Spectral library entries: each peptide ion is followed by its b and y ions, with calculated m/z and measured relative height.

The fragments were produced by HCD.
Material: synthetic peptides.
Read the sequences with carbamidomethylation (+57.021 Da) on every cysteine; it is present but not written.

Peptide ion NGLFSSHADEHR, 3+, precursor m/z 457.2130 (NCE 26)
172.072=146 [b2]
175.119=49 [y1]
221.114=10 [y3 2+]
285.156=132 [b3]
312.178=87 [y2]
314.146=12 [y5 2+]
382.675=115 [y6 2+]
426.191=136 [y7 2+]
441.220=47 [y3]
469.707=336 [y8 2+]
543.242=999 [y9 2+]
556.247=61 [y4]
599.784=132 [y10 2+]
627.284=106 [y5]
628.294=215 [y11 2+]
764.343=30 [y6]
851.375=26 [y7]
938.407=27 [y8]
1085.476=4 [y9]

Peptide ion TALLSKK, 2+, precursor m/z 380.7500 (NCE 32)
147.113=268 [y1]
173.092=912 [b2]
238.166=6 [y4 2+]
275.208=338 [y2]
286.176=134 [b3]
294.708=96 [y5 2+]
330.226=67 [y6 2+]
362.240=747 [y3]
399.260=4 [b4]
475.324=786 [y4]
588.408=999 [y5]
659.445=275 [y6]

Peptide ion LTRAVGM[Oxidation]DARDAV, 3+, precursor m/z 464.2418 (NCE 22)
118.086=243 [y1]
186.124=3 [b3 2+]
189.123=22 [y2]
215.139=68 [b2]
221.642=6 [b4 2+]
266.148=5 [y5 2+]
271.176=55 [b5 2+]
299.687=26 [b6 2+]
304.150=8 [y3]
323.661=50 [y6 2+]
371.240=17 [b3]
373.205=158 [b7 2+]
397.179=130 [y7 2+]
425.690=131 [y8 2+]
430.718=157 [b8 2+]
442.277=44 [b4]
460.251=128 [y4]
466.237=26 [b9 2+]
475.224=21 [y9 2+]
510.743=4 [y10 2+]
531.289=186 [y5]
541.346=182 [b5]
544.287=37 [b10 2+]
588.793=269 [y11 2+]
598.367=213 [b6]
601.801=191 [b11 2+]
637.320=999 [b12 2+]
639.317=627 [y12 2+]
646.315=516 [y6]
745.403=23 [b7]
793.351=22 [y7]
850.372=82 [y8]
860.429=21 [b8]

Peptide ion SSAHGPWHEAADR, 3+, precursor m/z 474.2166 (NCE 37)
175.071=141 [b2]
175.119=999 [y1]
290.146=231 [y2]
349.664=429 [y6 2+]
361.183=201 [y3]
383.167=91 [b4]
432.220=657 [y4]
440.189=142 [b5]
519.741=352 [y9 2+]
561.263=910 [y5]
588.271=110 [y10 2+]
698.322=499 [y6]
723.321=109 [b7]
884.401=191 [y7]
981.454=152 [y8]
1038.475=136 [y9]

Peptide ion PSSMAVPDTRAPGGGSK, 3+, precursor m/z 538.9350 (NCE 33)
147.113=72 [y1]
185.092=183 [b2]
234.145=39 [y2]
272.124=102 [b3]
291.166=14 [y3]
348.188=12 [y4]
403.165=40 [b4]
405.209=13 [y5]
415.728=999 [y9 2+]
473.241=12 [y10 2+]
474.202=129 [b5]
502.262=71 [y6]
521.767=785 [y11 2+]
571.302=184 [y12 2+]
573.270=85 [b6]
606.820=150 [y13 2+]
672.340=81 [y14 2+]
715.856=152 [y15 2+]
729.400=6 [y8]
759.372=190 [y16 2+]
785.350=19 [b8]
830.448=270 [y9]
945.475=45 [y10]
1042.528=833 [y11]
1141.596=57 [y12]
1212.633=49 [y13]
1343.674=3 [y14]

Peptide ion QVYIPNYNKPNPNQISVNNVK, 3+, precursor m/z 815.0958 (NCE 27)
147.113=18 [y1]
228.134=255 [b2]
246.181=14 [y2]
360.224=21 [y3]
391.198=404 [b3]
474.267=43 [y4]
504.282=96 [b4]
556.807=29 [y10 2+]
573.336=18 [y5]
660.367=73 [y6]
662.354=28 [y12 2+]
726.402=19 [y13 2+]
773.452=33 [y7]
783.423=32 [y14 2+]
864.955=42 [y15 2+]
901.510=16 [y8]
921.977=34 [y16 2+]
970.503=999 [y17 2+]
1015.553=6 [y9]
1027.045=81 [y18 2+]
1108.577=122 [y19 2+]
1112.606=38 [y10]
1226.649=7 [y11]
1323.702=117 [y12]
1451.797=8 [y13]

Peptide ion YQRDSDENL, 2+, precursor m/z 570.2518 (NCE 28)
132.102=182 [y1]
246.145=194 [y2]
292.129=121 [b2]
383.162=175 [b6 2+]
447.683=195 [b7 2+]
448.230=68 [b3]
504.704=280 [b8 2+]
563.257=59 [b4]
650.289=97 [b5]
765.316=505 [b6]
848.374=144 [y7]
894.359=999 [b7]
976.433=47 [y8]
1008.402=624 [b8]

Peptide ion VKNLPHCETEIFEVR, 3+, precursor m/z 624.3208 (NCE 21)
175.119=26 [y1]
228.171=202 [b2]
274.187=157 [y2]
342.214=16 [b3]
345.208=45 [b6 2+]
403.230=43 [y3]
425.224=50 [b7 2+]
455.298=119 [b4]
489.745=99 [b8 2+]
540.269=83 [b9 2+]
550.298=169 [y4]
552.350=10 [b5]
591.777=82 [y9 2+]
604.790=197 [b10 2+]
660.306=75 [y10 2+]
661.332=203 [b11 2+]
663.382=106 [y5]
689.409=70 [b6]
708.832=611 [y11 2+]
734.866=61 [b12 2+]
765.375=133 [y12 2+]
792.425=76 [y6]
799.388=199 [b13 2+]
822.396=999 [y13 2+]
848.922=14 [b14 2+]
886.443=88 [y14 2+]
893.473=70 [y7]
1022.515=42 [y8]
1182.546=32 [y9]

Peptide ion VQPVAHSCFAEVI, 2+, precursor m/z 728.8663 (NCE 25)
132.102=76 [y1]
228.134=999 [b2]
231.170=312 [y2]
325.187=10 [b3]
360.213=39 [y3]
424.255=34 [b4]
513.745=13 [b9 2+]
549.263=123 [b10 2+]
613.785=904 [b11 2+]
615.303=158 [y11 2+]
632.352=34 [b6]
663.319=202 [b12 2+]
719.383=33 [b7]
879.414=39 [b8]
962.440=33 [y8]
1026.483=86 [b9]
1033.477=36 [y9]
1097.520=154 [b10]
1226.562=584 [b11]
1229.598=839 [y11]
1325.631=70 [b12]

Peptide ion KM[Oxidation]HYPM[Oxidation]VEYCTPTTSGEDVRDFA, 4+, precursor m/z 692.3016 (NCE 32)
276.138=62 [b2]
410.678=352 [b6 2+]
413.197=139 [b3]
460.212=268 [b7 2+]
508.251=256 [y4]
524.733=752 [b8 2+]
548.749=55 [y10 2+]
557.572=77 [b13 3+]
576.260=485 [b4]
606.265=563 [b9 2+]
607.320=999 [y5]
647.799=195 [y12 2+]
673.313=114 [b5]
686.280=339 [b10 2+]
722.347=705 [y6]
736.804=736 [b11 2+]
820.348=83 [b6]
835.854=74 [b13 2+]
851.389=315 [y7]
908.411=990 [y8]
919.416=71 [b7]
995.443=739 [y9]
1048.459=83 [b8]
1096.491=379 [y10]
1197.538=92 [y11]

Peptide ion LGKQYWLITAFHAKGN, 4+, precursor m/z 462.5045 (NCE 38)
133.061=224 [y1]
171.113=88 [b2]
190.082=133 [y2]
195.111=57 [y4 2+]
263.640=305 [y5 2+]
299.208=121 [b3]
318.177=719 [y3]
337.174=342 [y6 2+]
372.693=265 [y7 2+]
388.708=112 [b6 2+]
389.214=999 [y4]
423.217=703 [y8 2+]
427.266=331 [b4]
445.250=63 [b7 2+]
479.759=322 [y9 2+]
526.273=939 [y5]
572.319=83 [b15 3+]
590.330=389 [b5]
673.342=487 [y6]
744.379=359 [y7]
776.409=295 [b6]
845.426=682 [y8]
889.493=79 [b7]
958.510=153 [y9]
1071.595=56 [y10]

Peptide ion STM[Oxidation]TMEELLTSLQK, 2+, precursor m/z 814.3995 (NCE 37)
147.113=999 [y1]
189.087=515 [b2]
275.171=469 [y2]
388.255=344 [y3]
475.287=756 [y4]
576.335=923 [y5]
689.419=596 [y6]
802.503=336 [y7]
931.546=355 [y8]
1060.589=369 [y9]

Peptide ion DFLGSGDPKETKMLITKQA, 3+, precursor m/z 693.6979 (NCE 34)
218.114=215 [y2]
263.103=999 [b2]
346.208=199 [y3]
376.187=117 [b3]
433.208=35 [b4]
447.256=217 [y4]
560.340=104 [y5]
673.424=55 [y6]
694.403=584 [y12 2+]
780.427=35 [y14 2+]
804.465=54 [y7]
816.919=26 [b15 2+]
823.943=57 [y15 2+]
852.453=331 [y16 2+]
908.995=141 [y17 2+]
1033.607=26 [y9]
1162.650=44 [y10]